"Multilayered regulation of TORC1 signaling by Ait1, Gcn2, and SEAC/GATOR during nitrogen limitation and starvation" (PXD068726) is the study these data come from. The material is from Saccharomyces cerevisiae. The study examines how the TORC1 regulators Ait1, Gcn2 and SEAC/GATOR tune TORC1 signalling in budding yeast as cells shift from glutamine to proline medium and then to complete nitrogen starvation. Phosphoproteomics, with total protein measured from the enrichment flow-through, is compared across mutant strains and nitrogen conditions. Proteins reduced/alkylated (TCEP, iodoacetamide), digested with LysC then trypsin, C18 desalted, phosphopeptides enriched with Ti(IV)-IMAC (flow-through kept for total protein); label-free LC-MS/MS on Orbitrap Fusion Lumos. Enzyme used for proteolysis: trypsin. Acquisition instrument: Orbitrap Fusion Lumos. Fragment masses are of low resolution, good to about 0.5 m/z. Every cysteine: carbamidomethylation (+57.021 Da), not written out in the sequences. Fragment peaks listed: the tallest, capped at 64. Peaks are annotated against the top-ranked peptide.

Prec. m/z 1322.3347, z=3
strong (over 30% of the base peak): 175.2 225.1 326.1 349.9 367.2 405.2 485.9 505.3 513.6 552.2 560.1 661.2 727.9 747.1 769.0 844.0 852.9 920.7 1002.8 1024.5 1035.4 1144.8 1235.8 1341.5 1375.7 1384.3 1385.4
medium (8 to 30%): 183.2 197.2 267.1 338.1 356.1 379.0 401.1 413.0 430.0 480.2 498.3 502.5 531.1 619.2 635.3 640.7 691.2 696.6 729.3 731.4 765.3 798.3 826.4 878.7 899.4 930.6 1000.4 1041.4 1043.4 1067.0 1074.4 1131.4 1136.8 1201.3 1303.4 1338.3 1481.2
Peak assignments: 175.2: y1, 635.3: y5, 878.7: y7, 1144.8: y21^2, 1201.3: y22^2, 1341.5: y24^2, 1035.4: y28^3, 765.3: b7, 1024.5: b19^2, 1074.4: b20^2, 1131.4: b21^2, 1235.8: y23-98^2, 731.4: y20^3 or y13^2, 1384.3: y26-98^2 or y25^2
Rank 1: TKPLPVEPAS[+79.9663]PSIS[+79.9663]LPTATVDNQPSGQVDSRPLHIR
Assignment confidence: low, 50%
Close rivals: TKPLPVEPAS[+79.9663]PS[+79.9663]ISLPTATVDNQPSGQVDSRPLHIR [very low, 20%]; TKPLPVEPASPS[+79.9663]IS[+79.9663]LPTATVDNQPSGQVDSRPLHIR [very low, 5%]
Positional isomers that this scan does not fully resolve.
Precursor neutral mass: 3963.982 Da